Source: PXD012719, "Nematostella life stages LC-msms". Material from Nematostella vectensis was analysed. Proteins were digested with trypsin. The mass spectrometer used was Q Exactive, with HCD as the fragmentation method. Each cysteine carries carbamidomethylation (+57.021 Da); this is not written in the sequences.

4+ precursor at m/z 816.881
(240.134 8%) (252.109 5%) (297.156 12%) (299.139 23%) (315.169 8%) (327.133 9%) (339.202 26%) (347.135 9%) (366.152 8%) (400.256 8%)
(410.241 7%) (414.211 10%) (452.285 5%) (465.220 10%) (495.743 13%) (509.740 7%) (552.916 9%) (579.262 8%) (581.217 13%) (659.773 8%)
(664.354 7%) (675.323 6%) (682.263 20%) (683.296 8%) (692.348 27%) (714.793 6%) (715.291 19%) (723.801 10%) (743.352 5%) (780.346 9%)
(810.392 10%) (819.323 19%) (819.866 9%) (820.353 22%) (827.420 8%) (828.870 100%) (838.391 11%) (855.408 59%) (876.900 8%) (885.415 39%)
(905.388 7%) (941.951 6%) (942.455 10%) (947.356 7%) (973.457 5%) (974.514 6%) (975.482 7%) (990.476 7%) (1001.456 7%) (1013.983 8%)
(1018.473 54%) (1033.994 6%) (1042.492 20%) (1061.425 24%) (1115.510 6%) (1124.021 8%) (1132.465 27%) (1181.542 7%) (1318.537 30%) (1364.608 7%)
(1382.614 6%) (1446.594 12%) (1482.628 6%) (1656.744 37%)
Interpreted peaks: b3+ (252.109), internal-YY-CO (299.139), internal-GGSI (315.169), internal-YY (327.133), internal-PIQ (339.202), b4+ (366.152), internal-LPIQ (452.285), b5+ (465.220), b10++ (509.740), y13+++ (552.916), b7+ (579.262), y4+ (581.217), y10++ (659.773), a8+ (664.354), b8-NH3+ (675.323), y5+ (682.263), b14-NH3++ (683.296), b8+ (692.348), y11-H2O++ (714.793), y11-NH3++ (715.291), y11++ (723.801), y12++ (780.346), y6+ (819.323), y13-H2O++ (819.866), y13-NH3++ (820.353), a9+ (827.420), y13++ (828.870), b9-NH3+ (838.391), b9+ (855.408), y14-NH3++ (876.900), y14++ (885.415), y15++ (941.951), y15++ isotope (942.455), a10+ (990.476), b10-NH3+ (1001.456), y17++ (1013.983), b10+ (1018.473), y18++ (1042.492), y8+ (1061.425), y19-NH3++ (1115.510), y19++ (1124.021), y9+ (1132.465), b11+ (1181.542), y10+ (1318.537), b14-H2O+ (1364.608), b14+ (1382.614), y11+ (1446.594), y13+ (1656.744)
Rank 1: GGHNVGGLYYYGGSILPIQWANQHTCMDR - very strong, 99%
Molecular formula: C144H210N42O42S2; Explained intensity: 87%; Bond coverage: 20 of 28; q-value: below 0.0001; Precursor neutral mass: 3263.495 Da; Order not shown by the fragments: G1-H3, G13-S14, N22-Q23, C26-R29